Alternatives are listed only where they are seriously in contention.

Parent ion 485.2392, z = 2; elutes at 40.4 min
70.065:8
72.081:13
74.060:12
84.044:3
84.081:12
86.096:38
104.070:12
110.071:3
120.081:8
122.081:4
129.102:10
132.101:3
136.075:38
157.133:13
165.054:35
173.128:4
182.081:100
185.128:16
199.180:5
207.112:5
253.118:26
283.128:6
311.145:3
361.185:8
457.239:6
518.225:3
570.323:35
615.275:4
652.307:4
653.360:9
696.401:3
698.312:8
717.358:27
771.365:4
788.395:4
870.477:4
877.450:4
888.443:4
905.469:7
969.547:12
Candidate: KAAADLM(+15.99)AY
Chance of being right: 99%
Modifications: oxidation on M7 | Formula: C42H68N10O14S | Bond coverage: 4 of 8 | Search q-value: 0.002 | From protein: Guanine nucleotide-binding protein G(I)/G(S)/G(O) subunit gamma-2 (GNG2, P59768) | Residues: 32-40 | Stretches of unproven order: K1-D5
Annotation: 84.081 is K-17 immonium, 86.096 is L/I immonium, 136.075 is Y immonium, 182.081 is y_1, 253.118 is y_2, 457.239 is b_5, 570.323 is b_6, 653.360 is b_7-64, 717.358 is b_7, 771.365 is b_8-17, 788.395 is b_8

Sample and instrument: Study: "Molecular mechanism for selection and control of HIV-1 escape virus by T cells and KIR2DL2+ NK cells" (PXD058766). The study's record names Homo sapiens and Human immunodeficiency virus 1. Experimental condition: strain: CD4.221-C*12:02; material: B lymphoblastoid cells; treatment: HIV-1 NL4-3 infection; genotype: virus wild type; time: 3 days post infection; extract: HLA class I peptides (W6/32 immunoprecipitation); fraction: even fraction pool. No enzymatic digestion preceded the measurement of these peptides. Acquisition was done on Q Exactive HF.